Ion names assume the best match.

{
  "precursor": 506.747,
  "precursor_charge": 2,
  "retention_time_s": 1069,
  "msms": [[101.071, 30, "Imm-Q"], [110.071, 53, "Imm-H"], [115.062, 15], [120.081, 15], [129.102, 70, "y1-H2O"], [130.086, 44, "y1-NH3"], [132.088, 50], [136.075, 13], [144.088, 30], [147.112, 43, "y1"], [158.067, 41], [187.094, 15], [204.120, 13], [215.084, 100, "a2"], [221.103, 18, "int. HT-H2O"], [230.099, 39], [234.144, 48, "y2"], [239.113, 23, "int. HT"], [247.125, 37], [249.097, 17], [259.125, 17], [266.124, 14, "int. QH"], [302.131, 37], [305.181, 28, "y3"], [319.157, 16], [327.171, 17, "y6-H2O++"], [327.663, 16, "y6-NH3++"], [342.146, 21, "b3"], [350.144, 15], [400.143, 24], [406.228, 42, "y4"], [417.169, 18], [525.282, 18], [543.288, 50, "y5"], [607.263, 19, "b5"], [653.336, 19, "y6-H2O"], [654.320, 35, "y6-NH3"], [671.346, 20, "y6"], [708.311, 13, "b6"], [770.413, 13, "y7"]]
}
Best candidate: C[+39.9949]VVQHTASK (prob. 75%); else other (prob. 25%)
Observed mass: 1011.479 Da

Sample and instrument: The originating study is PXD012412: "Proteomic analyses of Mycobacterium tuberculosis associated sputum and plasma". The study's record names Mycobacterium tuberculosis and Homo sapiens. Peptides were generated by digestion with trypsin. Instrument: Q Exactive; fragmentation: HCD.